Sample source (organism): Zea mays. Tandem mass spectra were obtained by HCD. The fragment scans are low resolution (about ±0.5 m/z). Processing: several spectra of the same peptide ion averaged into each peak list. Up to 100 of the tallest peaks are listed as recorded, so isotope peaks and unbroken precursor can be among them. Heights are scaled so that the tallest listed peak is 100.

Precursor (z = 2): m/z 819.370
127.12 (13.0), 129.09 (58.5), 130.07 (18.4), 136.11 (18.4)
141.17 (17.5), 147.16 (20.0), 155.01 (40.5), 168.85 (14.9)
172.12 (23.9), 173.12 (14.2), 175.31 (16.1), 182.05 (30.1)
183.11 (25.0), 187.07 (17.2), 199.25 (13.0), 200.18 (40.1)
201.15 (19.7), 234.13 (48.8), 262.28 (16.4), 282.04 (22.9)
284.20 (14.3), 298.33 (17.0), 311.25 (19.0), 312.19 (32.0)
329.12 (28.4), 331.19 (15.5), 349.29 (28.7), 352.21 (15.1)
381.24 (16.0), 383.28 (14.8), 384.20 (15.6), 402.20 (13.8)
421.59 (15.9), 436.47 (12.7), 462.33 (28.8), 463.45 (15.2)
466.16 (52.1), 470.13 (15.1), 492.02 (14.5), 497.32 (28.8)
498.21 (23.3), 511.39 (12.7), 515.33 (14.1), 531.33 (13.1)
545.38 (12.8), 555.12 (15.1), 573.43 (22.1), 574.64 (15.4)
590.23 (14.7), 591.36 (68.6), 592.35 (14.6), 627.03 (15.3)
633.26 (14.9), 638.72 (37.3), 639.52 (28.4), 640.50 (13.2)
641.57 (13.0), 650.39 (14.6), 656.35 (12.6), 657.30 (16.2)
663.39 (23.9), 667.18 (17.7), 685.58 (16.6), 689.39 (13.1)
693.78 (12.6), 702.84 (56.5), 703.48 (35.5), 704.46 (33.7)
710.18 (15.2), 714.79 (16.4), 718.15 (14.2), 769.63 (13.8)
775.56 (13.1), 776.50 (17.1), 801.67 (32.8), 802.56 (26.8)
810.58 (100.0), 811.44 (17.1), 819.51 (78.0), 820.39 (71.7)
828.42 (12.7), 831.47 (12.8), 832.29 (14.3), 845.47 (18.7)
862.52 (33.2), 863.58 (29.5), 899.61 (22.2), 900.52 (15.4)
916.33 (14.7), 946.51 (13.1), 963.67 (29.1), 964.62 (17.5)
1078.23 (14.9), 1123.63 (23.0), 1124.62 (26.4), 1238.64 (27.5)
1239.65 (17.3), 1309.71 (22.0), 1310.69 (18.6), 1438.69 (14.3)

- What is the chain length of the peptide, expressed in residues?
  15 amino acid residues.

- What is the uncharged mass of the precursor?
  A neutral mass of 1636.725 Da follows from (m/z − 1.00728) × 2.

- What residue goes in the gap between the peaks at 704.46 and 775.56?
  Gap of 71.10 observed, consistent with residue mass 71.04 for alanine (A).

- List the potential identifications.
  QAEADC(+57.02)TSAIELDSK
Estimated confidence: near certain

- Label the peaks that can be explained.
  * 129.09 = y1-H2O
* 147.16 = y1
* 172.12 = a2
* 200.18 = b2
* 234.13 = y2
* 311.25 = b3-H2O
* 312.19 = b3-NH3
* 329.12 = b3
* 331.19 = y3-H2O
* 349.29 = y3
* 383.28 = b4-NH3
* 462.33 = y4
* 497.32 = b5-H2O
* 515.33 = b5
* 591.36 = y5
* 592.35 = y5 13C
* 657.30 = b6-H2O
* 704.46 = y6
* 775.56 = y7
* 776.50 = b7
* 810.58 = precursor-H2O++
* 845.47 = y8-NH3 or b8-H2O
* 862.52 = y8
* 916.33 = b9-H2O
* 946.51 = y9-NH3
* 963.67 = y9
* 964.62 = y9 13C
* 1123.63 = y10
* 1238.64 = y11
* 1239.65 = y11 13C
* 1309.71 = y12
* 1310.69 = y12 13C
* 1438.69 = y13